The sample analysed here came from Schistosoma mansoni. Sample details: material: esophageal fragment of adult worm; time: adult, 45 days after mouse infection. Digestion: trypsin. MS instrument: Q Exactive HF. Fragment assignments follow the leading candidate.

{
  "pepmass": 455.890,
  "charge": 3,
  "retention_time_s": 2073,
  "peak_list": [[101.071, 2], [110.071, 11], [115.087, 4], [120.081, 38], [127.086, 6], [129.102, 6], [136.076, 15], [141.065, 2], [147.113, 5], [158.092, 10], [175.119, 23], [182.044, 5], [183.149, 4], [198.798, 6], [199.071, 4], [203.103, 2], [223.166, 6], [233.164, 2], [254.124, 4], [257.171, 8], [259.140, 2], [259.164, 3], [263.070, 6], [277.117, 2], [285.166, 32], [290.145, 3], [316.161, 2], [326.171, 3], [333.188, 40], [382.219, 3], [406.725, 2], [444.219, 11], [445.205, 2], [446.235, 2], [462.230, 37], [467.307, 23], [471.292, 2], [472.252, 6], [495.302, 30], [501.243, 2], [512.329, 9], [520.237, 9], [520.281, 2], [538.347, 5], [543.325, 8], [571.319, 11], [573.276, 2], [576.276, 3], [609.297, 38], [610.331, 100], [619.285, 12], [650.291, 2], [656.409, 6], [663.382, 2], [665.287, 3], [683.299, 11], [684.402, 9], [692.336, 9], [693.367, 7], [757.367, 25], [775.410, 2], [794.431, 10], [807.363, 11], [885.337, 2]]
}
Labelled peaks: [(175.119, "y1 +R"), (333.188, "y3 +GT"), (462.230, "y4 +E"), (609.297, "y5 +F"), (285.166, "b2 +[Carbamidomethyl]-RA"), (382.219, "b3 +P"), (495.302, "b4 +I"), (610.331, "b5 +D"), (757.367, "b6 +M[Oxidation]"), (158.092, "y1-NH3"), (259.140, "y2-NH3"), (316.161, "y3-NH3"), (444.219, "y4-H2O"), (445.205, "y4-NH3"), (692.336, "y6-CH4SO"), (807.363, "y7-CH4SO"), (693.367, "b6-CH4SO"), (257.171, "a2"), (467.307, "a4"), (263.070, "internal-DM[Oxidation]"), (277.117, "internal-FE"), (326.171, "internal-PID"), (120.081, "F immonium")]
Best match: [Carbamidomethyl]-RAPIDM[Oxidation]FEGTR (more likely than not)